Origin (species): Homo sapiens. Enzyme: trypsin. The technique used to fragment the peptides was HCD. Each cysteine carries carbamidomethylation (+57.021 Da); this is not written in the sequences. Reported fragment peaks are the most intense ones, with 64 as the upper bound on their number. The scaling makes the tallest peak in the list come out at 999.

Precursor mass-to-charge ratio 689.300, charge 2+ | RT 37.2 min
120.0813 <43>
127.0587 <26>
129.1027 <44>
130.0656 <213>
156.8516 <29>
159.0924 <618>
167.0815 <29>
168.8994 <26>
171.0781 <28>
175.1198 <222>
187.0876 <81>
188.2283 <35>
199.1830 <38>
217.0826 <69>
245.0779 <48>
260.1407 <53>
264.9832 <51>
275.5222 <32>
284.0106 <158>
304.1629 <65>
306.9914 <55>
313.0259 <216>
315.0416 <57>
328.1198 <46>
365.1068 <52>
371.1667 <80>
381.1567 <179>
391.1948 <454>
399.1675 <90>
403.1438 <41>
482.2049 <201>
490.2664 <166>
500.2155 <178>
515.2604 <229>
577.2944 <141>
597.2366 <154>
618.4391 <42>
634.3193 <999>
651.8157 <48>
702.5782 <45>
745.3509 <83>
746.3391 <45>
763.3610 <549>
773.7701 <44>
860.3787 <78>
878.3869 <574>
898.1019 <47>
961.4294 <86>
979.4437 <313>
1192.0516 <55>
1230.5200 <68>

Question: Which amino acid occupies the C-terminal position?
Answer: The residue is arginine (R).

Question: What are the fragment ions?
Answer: 159.0924 -> immonium W | 175.1198 -> y1 | 217.0826 -> int. TD | 245.0779 -> int. DE | 304.1629 -> y2 | 381.1567 -> b3-H2O | 391.1948 -> y3 | 399.1675 -> b3 | 482.2049 -> b4-H2O | 490.2664 -> y4 | 500.2155 -> b4 | 577.2944 -> y5 | 597.2366 -> b5-H2O | 634.3193 -> y6 | 745.3509 -> y7-H2O | 746.3391 -> y7-NH3 | 763.3610 -> y7 | 860.3787 -> y8-H2O | 878.3869 -> y8 | 961.4294 -> y9-H2O | 979.4437 -> y9

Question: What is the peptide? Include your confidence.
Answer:
#1 (pyro)-QTWTDEGSVSER | 99%